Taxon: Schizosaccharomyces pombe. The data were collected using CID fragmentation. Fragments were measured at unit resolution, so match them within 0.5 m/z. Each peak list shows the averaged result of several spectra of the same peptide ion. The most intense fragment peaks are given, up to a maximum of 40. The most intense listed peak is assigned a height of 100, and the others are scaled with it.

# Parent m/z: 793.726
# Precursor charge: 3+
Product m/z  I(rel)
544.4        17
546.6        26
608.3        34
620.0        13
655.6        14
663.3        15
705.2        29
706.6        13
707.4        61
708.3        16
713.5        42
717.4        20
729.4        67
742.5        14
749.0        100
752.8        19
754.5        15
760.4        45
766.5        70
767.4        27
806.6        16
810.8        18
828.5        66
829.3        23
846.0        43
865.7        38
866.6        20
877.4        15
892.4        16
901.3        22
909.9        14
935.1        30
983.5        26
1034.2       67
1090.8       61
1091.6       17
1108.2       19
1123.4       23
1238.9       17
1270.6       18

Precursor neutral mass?
It is 2378.156 Da, since (m/z − 1.00728) × 3 gives that value.

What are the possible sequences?
QALTFQGHPEFSTEVVNTM(+15.99)VK
Probability: 99%
Could also be: -

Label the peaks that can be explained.
608.3	y5
620.0	b11-H2O²⁺
663.3	b12-H2O²⁺
707.4	y6
708.3	y6 isotope
749.0	y13²⁺
806.6	y7
846.0	y15²⁺
877.4	b16-H2O²⁺
909.9	y16²⁺
983.5	y17²⁺
1034.2	y18²⁺
1090.8	y19²⁺
1108.2	b20-H2O²⁺
1123.4	y10
1270.6	y11

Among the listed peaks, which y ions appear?
y5, y6, y7, y10, y11, y13, y15, y16, y17, y18 and y19.

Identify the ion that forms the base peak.
mz=749.0; ion=y13²⁺; description=the last 13 residues (PEFSTEVVNTMVK), charge 2+